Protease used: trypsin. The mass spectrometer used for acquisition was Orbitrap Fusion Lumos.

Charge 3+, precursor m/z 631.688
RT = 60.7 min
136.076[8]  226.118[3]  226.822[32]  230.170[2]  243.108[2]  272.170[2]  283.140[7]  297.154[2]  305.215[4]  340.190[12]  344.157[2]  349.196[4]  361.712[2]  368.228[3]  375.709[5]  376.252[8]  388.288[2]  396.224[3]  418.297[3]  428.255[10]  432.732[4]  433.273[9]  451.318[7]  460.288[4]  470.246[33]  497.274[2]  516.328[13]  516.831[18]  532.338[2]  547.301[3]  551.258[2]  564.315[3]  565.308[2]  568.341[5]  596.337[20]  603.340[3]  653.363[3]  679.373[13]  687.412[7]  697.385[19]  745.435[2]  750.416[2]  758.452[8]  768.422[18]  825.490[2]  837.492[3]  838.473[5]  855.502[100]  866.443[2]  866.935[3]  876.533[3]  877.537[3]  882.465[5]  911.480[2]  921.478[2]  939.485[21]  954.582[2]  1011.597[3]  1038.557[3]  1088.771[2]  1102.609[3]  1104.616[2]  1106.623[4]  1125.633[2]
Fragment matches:
ion	m/z
y4	460.288
y6	687.412
y7	758.452
y8	855.502
y8++	428.255
y9	954.582
y10	1011.597
y11	1125.633
b1	376.252
b2	433.273
b3	596.337
b4	697.385
b5	768.422
b6	882.465
b7	939.485
b8	1038.557
y8-H2O	837.492
y8-NH3	838.473
b4-H2O	679.373
b5-H2O	750.416
b7-H2O	921.478
a3	568.341
internal ANG	243.108
internal PAN	283.140
internal TANG	344.157
internal PANI	396.224
Y immonium	136.076
cleaved tag	305.215
Leading candidate: (tmtpro)-AGYTANGVPANISVVR - very strong
Elemental formula: C77[13C]7H138N22[15N]2O25; Monoisotopic mass: 1892.0441 Da; Share of listed intensity explained: 60%; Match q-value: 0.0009; Neutral mass: 1892.042 Da; Stretches of unproven order: N11-I12, S13-R16